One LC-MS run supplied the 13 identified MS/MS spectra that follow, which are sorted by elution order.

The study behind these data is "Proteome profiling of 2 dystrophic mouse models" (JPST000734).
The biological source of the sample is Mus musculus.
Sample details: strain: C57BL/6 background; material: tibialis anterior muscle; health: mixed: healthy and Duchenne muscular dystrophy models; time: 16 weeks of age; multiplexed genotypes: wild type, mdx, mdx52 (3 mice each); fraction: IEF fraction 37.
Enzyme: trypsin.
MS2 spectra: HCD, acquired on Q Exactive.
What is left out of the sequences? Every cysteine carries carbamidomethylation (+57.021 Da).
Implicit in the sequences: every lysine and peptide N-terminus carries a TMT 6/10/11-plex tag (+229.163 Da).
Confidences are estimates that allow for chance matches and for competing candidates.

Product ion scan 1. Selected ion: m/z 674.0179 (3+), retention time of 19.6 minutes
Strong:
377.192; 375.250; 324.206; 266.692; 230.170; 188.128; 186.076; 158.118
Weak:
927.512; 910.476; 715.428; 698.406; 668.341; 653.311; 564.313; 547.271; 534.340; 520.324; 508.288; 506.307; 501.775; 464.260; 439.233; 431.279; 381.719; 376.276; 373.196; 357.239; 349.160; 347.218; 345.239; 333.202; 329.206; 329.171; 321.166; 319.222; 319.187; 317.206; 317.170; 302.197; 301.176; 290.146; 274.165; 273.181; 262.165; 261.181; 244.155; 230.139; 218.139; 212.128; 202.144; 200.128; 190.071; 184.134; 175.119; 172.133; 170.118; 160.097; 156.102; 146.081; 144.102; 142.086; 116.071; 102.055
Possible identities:
* SRLEPDSEDDDRK: 99%
Monoisotopic mass: 2019.0275 Da | Protein match: Unconventional myosin-XVIIIa (Myo18a, A0A4Y5WWJ7) | Location: 2242-2254 | Observed mass: 2019.032 Da | Residues whose order the peaks leave open: R2-E4, P5-D6, S7-E8
Annotation:
y1 376.276
y2^2 266.692
y3^2 324.206
y4^2 381.719
y5^2 439.233
y7^2 547.271
y9^2 653.311
b1 317.206
b4 715.428
b6 927.512
b6^2 464.260
b4-NH3 698.406
b6-NH3 910.476
parent-NH3^3 668.341
imm(E) 102.055
whole tag 230.170

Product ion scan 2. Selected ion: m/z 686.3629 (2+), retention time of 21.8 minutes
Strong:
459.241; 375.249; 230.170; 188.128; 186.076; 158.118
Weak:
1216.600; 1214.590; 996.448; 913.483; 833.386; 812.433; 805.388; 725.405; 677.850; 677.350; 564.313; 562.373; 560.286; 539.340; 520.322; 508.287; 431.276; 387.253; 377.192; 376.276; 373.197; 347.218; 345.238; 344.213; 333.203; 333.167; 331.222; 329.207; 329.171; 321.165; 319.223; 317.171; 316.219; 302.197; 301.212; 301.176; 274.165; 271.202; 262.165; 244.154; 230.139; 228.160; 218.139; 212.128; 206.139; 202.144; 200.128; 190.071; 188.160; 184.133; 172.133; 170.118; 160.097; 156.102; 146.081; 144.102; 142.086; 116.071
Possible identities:
* NDTSGEYK: 99%
Monoisotopic mass: 1370.7084 Da | Observed mass: 1370.711 Da | Residues whose order the peaks leave open: G5-E6
Annotation:
y1 376.276
y2 539.340
y4 725.405
y5 812.433
y6 913.483
b1 344.213
b2 459.241
b3 560.286
b6 833.386
b7 996.448
a1 316.219
a6 805.388
parent-H2O^2 677.350
parent-NH3^2 677.850
whole tag 230.170

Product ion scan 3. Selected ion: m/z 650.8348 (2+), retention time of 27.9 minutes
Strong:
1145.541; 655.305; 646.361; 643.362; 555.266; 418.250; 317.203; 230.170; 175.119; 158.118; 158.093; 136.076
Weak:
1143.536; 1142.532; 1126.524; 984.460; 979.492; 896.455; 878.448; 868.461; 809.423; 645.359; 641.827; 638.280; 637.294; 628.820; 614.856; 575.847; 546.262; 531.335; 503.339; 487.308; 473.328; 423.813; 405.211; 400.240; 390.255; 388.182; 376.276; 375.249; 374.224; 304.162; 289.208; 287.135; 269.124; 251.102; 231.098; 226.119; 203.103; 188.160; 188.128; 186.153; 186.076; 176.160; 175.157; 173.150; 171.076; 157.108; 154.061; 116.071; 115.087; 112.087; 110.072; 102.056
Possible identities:
* STLDYSTER: 99%
Monoisotopic mass: 1299.6510 Da | Protein match: ATP-binding cassette sub-family C member 9 (Abcc9, P70170) | Location: 481-489 | Observed mass: 1299.655 Da | Residues whose order the peaks leave open: none
Annotation:
y1 175.119
y2 304.162
y3 405.211
y5 655.305
y8 984.460
b1 317.203
b2 418.250
b3 531.335
b4 646.361
b5 809.423
b6 896.455
y1-H2O 157.108
y1-NH3 158.093
y2-NH3 287.135
y3-NH3 388.182
y5-H2O 637.294
y5-NH3 638.280
b2-H2O 400.240
b6-H2O 878.448
b7-H2O 979.492
a1 289.208
a2 390.255
a3 503.339
a6 868.461
parent-H2O^2 641.827
TE-CO internal 203.103
TE internal 231.098
YS internal 251.102
imm(E) 102.056
imm(R-NH3) 112.087
imm(Y) 136.076
whole tag 230.170

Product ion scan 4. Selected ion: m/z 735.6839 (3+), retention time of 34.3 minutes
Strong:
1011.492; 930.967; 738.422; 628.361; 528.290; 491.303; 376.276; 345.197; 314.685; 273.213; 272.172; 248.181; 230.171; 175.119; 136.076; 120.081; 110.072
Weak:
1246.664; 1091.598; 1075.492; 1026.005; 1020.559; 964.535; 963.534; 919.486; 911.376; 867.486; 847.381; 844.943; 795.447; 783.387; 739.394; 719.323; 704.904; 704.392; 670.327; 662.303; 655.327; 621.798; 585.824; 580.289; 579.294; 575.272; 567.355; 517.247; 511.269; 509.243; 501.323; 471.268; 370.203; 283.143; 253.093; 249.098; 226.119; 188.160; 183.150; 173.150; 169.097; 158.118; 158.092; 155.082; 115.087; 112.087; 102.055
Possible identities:
* M[Oxidation]M[Oxidation]DSGQIDFYQHDK: 90%
Monoisotopic mass: 2204.0284 Da | Protein match: Glucocorticoid modulatory element-binding protein 1 (Gmeb1, Q9JL60) | Location: 149-162 | Observed mass: 2204.030 Da | Residues whose order the peaks leave open: M1-Q6, I7-F9, Y10-Q11
Annotation:
y1 376.276
y2 491.303
y3 628.361
y3^2 314.685
y5 919.486
b6 911.376
y4-NH3 739.394
y4-NH3^2 370.203
b3-CH4SO 575.272
b4-CH4SO 662.303
b5-CH4SO 719.323
b6-CH4SO 847.381
b8-CH4SO 1075.492
imm(H) 110.072
imm(F) 120.081
imm(Y) 136.076
whole tag 230.171

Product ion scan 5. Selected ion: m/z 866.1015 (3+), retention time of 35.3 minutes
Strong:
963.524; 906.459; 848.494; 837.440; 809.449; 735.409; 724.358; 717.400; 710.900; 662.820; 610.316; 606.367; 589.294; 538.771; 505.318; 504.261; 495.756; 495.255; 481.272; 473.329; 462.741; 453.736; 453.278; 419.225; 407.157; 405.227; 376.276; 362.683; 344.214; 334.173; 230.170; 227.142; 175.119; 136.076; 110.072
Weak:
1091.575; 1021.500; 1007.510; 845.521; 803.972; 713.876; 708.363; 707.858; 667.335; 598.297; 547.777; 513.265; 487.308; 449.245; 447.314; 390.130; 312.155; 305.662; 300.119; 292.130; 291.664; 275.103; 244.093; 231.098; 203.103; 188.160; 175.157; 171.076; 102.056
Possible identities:
* NHEGGLSTSTEYQDIETEK: 99%
Monoisotopic mass: 2595.2706 Da | Protein match: Isoform 2 of Solute carrier organic anion transporter family member 3A1 (Slco3a1, Q8R3L5-2) | Location: 658-676 | Observed mass: 2595.283 Da | Residues whose order the peaks leave open: S9-Y12
Annotation:
y1 376.276
y2 505.318
y3 606.367
y4 735.409
y5 848.494
y6 963.524
y7 1091.575
b1 344.214
b2 481.272
b3 610.316
b3^2 305.662
b4 667.335
b4^2 334.173
b5 724.358
b5^2 362.683
b6 837.440
b6^2 419.225
b7^2 462.741
b8^2 513.265
y2-H2O 487.308
y4-H2O 717.400
b7-H2O 906.459
b7-H2O^2 453.736
b8-H2O 1007.510
b8-H2O^2 504.261
b9-H2O^2 547.777
b10-H2O^2 598.297
b11-H2O^2 662.820
a2 453.278
a6 809.449
TE-CO internal 203.103
TE internal 231.098
QD internal 244.093
YQ internal 292.130
YQD internal 407.157
imm(E) 102.056
imm(H) 110.072
imm(Y) 136.076
whole tag 230.170

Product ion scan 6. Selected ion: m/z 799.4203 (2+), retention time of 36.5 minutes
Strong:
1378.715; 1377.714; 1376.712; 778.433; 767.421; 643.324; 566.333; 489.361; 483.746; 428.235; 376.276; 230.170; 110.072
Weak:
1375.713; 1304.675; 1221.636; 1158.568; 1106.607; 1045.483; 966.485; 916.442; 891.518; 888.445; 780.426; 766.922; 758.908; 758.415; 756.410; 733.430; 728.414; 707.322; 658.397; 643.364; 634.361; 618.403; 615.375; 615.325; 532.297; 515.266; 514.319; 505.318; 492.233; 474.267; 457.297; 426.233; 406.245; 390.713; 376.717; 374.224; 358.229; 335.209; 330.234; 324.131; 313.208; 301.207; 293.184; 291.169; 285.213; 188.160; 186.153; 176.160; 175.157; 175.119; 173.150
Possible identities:
* M[Oxidation]DSQICELK: 99%
Monoisotopic mass: 1596.8257 Da | Protein match: Cerebral dopamine neurotrophic factor (Cdnf, Q8CC36) | Location: 119-127 | Observed mass: 1596.826 Da | Residues whose order the peaks leave open: S3-Q4
Annotation:
y1 376.276
y2 489.361
y3 618.403
y4 778.433
y5 891.518
y7 1106.607
y8 1221.636
b2 492.233
b4 707.322
b2-CH4SO 428.235
b3-CH4SO 515.266
b4-CH4SO 643.324
b5-CH4SO 756.410
b6-CH4SO 916.442
b7-CH4SO 1045.483
b8-CH4SO 1158.568
parent-CH4SO^2 767.421
whole tag 230.170

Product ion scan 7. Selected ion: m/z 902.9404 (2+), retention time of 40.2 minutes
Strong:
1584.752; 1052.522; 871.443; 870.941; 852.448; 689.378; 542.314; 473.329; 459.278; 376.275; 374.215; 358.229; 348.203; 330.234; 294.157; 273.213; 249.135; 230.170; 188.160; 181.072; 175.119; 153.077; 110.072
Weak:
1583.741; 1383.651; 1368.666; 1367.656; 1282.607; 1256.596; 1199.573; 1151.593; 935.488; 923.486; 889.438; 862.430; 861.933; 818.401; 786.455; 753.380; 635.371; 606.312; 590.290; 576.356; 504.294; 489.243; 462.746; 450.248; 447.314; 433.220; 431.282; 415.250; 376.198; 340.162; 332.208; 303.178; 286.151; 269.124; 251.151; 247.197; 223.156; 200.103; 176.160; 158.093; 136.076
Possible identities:
* QTM[Oxidation]FYAEVTDAQR: 99%
Monoisotopic mass: 1803.8664 Da | Protein match: Uridine diphosphate glucose pyrophosphatase NUDT14 (Nudt14, Q9D142) | Location: 153-165 | Observed mass: 1803.866 Da | Residues whose order the peaks leave open: E7-V8
Annotation:
y1 175.119
y2 303.178
y3 374.215
y4 489.243
y5 590.290
y7 818.401
y8 889.438
y10 1199.573
b1 358.229
b2 459.278
b3 606.312
b4 753.380
y1-NH3 158.093
y2-NH3 286.151
y11-CH4SO 1282.607
y12-CH4SO 1383.651
b3-CH4SO 542.314
b4-CH4SO 689.378
b5-CH4SO 852.448
b6-CH4SO 923.486
b7-CH4SO 1052.522
b8-CH4SO 1151.593
a1 330.234
a2 431.282
parent-CH4SO^2 870.941
imm(Y) 136.076
whole tag 230.170
parent-CH4SO^2 iso1 871.443

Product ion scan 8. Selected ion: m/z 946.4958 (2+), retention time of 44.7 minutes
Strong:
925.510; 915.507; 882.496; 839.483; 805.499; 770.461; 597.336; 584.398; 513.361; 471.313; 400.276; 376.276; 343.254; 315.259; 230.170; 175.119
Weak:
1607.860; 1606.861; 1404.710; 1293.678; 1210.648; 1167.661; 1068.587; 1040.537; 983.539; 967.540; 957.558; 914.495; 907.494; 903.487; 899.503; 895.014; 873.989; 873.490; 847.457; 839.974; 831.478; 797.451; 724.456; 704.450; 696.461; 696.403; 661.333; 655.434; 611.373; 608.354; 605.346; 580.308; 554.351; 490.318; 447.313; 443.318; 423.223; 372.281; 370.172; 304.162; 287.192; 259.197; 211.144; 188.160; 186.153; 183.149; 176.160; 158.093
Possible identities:
* IQM[Oxidation]GIDQTVPLM[Oxidation]ER: 90%
Monoisotopic mass: 1890.9746 Da | Protein match: BLOC-1-related complex subunit 5 (Borcs5, Q9D920) | Location: 159-172 | Observed mass: 1890.977 Da | Residues whose order the peaks leave open: M3-D6, Q7-V9, P10-M12
Annotation:
y1 175.119
y2 304.162
y5 661.333
b1 343.254
b2 471.313
b6 903.487
y1-NH3 158.093
y5-CH4SO 597.336
y6-CH4SO 696.403
y7-CH4SO 797.451
y8-CH4SO 925.510
y9-CH4SO 1040.537
y11-CH4SO 1210.648
b3-CH4SO 554.351
b4-CH4SO 611.373
b5-CH4SO 724.456
b6-CH4SO 839.483
b7-CH4SO 967.540
b8-CH4SO 1068.587
b9-CH4SO 1167.661
a1 315.259
a2 443.318
parent-CH4SO^2 914.495
whole tag 230.170

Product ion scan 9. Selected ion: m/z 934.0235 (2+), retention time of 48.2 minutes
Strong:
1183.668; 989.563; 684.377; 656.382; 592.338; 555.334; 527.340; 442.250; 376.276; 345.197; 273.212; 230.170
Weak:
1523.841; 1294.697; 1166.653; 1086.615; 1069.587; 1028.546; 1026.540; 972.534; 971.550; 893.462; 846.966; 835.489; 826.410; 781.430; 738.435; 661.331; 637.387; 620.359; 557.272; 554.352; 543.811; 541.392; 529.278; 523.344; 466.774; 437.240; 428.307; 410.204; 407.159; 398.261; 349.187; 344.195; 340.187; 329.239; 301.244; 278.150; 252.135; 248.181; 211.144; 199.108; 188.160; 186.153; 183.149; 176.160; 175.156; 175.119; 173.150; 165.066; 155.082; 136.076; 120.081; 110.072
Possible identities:
* DPIEPPGPPTNFK: 99%
Monoisotopic mass: 1866.0293 Da | Protein match: Titin (Ttn, A2ASS6) | Location: 20281-20293 | Observed mass: 1866.032 Da | Residues whose order the peaks leave open: none
Annotation:
y1 376.276
y2 523.344
y3 637.387
y4 738.435
y5 835.489
y6^2 466.774
y7 989.563
y8 1086.615
y8^2 543.811
y9 1183.668
y9^2 592.338
b1 345.197
b2 442.250
b3 555.334
b4 684.377
b5 781.430
y3-NH3 620.359
y7-H2O 971.550
y7-NH3 972.534
y8-NH3 1069.587
y10-H2O 1294.697
a3 527.340
a4 656.382
PG internal 155.082
PI-CO internal 183.149
PT internal 199.108
PI internal 211.144
PPG internal 252.135
PIE internal 340.187
PPGP internal 349.187
PPTN internal 410.204
PIEP internal 437.240
PPTNF internal 557.272
imm(F) 120.081
whole tag 230.170

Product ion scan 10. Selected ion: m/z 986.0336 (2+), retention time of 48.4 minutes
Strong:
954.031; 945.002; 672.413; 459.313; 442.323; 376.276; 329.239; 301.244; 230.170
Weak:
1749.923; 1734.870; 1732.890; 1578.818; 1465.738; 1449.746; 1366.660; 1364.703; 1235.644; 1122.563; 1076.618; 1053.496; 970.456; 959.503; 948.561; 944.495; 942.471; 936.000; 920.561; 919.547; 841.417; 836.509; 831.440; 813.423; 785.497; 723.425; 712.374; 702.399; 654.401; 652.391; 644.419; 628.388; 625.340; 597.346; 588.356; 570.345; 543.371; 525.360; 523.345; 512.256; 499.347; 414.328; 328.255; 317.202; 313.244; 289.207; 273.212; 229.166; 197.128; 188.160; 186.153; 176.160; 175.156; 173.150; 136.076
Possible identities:
* VITELYQENEM[Oxidation]K: 99%
Monoisotopic mass: 1970.0436 Da | Protein match: Melanoma inhibitory activity protein 2 (Mia2, Q91ZV0) | Location: 979-990 | Observed mass: 1970.053 Da | Residues whose order the peaks leave open: E8-M11
Annotation:
y1 376.276
y6^2 512.256
b1 329.239
b2 442.323
b3 543.371
b4 672.413
b5 785.497
b6 948.561
b7 1076.618
y2-CH4SO 459.313
y3-CH4SO 588.356
y4-CH4SO 702.399
y5-CH4SO 831.440
y6-CH4SO 959.503
y7-CH4SO 1122.563
y8-CH4SO 1235.644
y10-CH4SO 1465.738
y11-CH4SO 1578.818
b3-H2O 525.360
b4-H2O 654.401
a1 301.244
a2 414.328
a4 644.419
a6 920.561
parent-CH4SO^2 954.031
imm(Y) 136.076
whole tag 230.170

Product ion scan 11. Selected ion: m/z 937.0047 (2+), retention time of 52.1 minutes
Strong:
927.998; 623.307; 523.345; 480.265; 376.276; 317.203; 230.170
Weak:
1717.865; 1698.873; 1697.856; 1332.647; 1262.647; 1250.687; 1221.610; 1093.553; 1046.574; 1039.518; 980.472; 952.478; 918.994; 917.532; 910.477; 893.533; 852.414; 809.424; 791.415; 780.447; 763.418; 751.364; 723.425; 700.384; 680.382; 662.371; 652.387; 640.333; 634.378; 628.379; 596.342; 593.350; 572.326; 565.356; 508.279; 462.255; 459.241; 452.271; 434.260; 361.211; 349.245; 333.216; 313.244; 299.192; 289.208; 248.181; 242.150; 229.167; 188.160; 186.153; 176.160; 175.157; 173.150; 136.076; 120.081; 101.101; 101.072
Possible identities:
* MFDQTQIQEFK: 99%
Monoisotopic mass: 1871.9857 Da | Observed mass: 1871.995 Da | Residues whose order the peaks leave open: none
Annotation:
y1 376.276
y2 523.345
y3 652.387
y4 780.447
y5 893.533
y8 1250.687
b1 361.211
b2 508.279
b3 623.307
b4 751.364
b5 852.414
b6 980.472
b7 1093.553
b8 1221.610
y3-H2O 634.378
y4-NH3 763.418
b9-H2O 1332.647
a1 333.216
a6 952.478
parent-H2O^2 927.998
imm(Q) 101.072
imm(F) 120.081
whole tag 230.170

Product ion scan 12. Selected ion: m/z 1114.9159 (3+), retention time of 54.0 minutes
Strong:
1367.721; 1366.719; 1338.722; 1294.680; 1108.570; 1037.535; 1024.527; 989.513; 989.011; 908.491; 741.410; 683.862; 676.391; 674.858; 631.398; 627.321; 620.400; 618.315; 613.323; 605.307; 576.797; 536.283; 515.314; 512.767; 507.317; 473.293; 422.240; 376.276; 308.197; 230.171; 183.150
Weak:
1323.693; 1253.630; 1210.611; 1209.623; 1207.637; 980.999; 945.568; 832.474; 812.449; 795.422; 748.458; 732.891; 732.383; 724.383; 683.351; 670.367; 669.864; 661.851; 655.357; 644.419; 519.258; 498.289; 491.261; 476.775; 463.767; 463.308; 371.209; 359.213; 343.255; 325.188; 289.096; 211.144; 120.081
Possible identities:
* ERPEAPDQTLPPLNNFSVAECQLMK: 99%
Monoisotopic mass: 3341.7154 Da | Protein match: RAC-beta serine/threonine-protein kinase (Akt2, Q60823) | Location: 40-64 | Observed mass: 3341.726 Da | Residues whose order the peaks leave open: P3-E4, P6-D7, P12-F16
Annotation:
y1 376.276
y2 507.317
y3 620.400
y4 748.458
y5 908.491
y6 1037.535
y7 1108.570
y8 1207.637
y9 1294.680
y15^2 989.011
b1 359.213
b2 515.314
b4 741.410
b4^2 371.209
b5 812.449
b7 1024.527
b7^2 512.767
b8^2 576.797
b9 1253.630
b9^2 627.321
b10 1366.719
b10^2 683.862
b11^2 732.383
b2-NH3 498.289
b4-NH3 724.383
b5-NH3 795.422
b9-H2O^2 618.315
b10-H2O^2 674.858
b20-NH3^2 1209.623
a10 1338.722
LP-CO internal 183.150
LP internal 211.144
CQ internal 289.096
LPP internal 308.197
PLN internal 325.188
PPLN internal 422.240
PPLNN internal 536.283
PPLNNF internal 683.351
imm(F) 120.081
whole tag 230.171
b11^2 iso1 732.891
y15^2 iso1 989.513
b10 iso1 1367.721

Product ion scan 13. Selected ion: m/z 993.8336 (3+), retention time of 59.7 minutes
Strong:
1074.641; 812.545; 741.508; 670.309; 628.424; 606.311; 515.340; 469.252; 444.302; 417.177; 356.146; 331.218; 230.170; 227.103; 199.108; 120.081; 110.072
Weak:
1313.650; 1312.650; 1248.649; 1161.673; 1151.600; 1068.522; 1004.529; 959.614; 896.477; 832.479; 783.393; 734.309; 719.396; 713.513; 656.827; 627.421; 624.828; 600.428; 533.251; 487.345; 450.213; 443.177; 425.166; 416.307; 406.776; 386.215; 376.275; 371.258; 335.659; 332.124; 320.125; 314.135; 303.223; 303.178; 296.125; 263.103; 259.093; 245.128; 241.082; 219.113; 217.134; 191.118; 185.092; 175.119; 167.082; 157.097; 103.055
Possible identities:
* TLALLAFDSPEESPFGDLLHM[Oxidation]M[Oxidation]QR: 99%
Monoisotopic mass: 2978.4721 Da | Protein match: Glucose-induced degradation protein 8 homolog (Gid8, Q9D7M1) | Location: 146-169 | Observed mass: 2978.479 Da | Residues whose order the peaks leave open: P10-L19, H20-M21
Annotation:
y1 175.119
y2 303.178
y3 450.213
y5 734.309
b1 331.218
b2 444.302
b3 515.340
b4 628.424
b5 741.508
b6 812.545
b7 959.614
b8 1074.641
b9 1161.673
y3-CH4SO 386.215
y4-CH4SO 533.251
y5-CH4SO 670.309
y6-CH4SO 783.393
y7-CH4SO 896.477
y9-CH4SO 1068.522
y11-CH4SO 1312.650
a1 303.223
a2 416.307
a3 487.345
a4 600.428
a5 713.513
SP-CO internal 157.097
SP-H2O internal 167.082
SP internal 185.092
AF-CO internal 191.118
PE-CO internal 199.108
PF-CO internal 217.134
AF internal 219.113
PE internal 227.103
EE-H2O internal 241.082
PF internal 245.128
EE internal 259.093
FD internal 263.103
SPE-H2O internal 296.125
SPE internal 314.135
FGD internal 320.125
PEE internal 356.146
PFGD internal 417.177
SPEE internal 443.177
imm(H) 110.072
imm(F) 120.081
whole tag 230.170
y11-CH4SO iso1 1313.650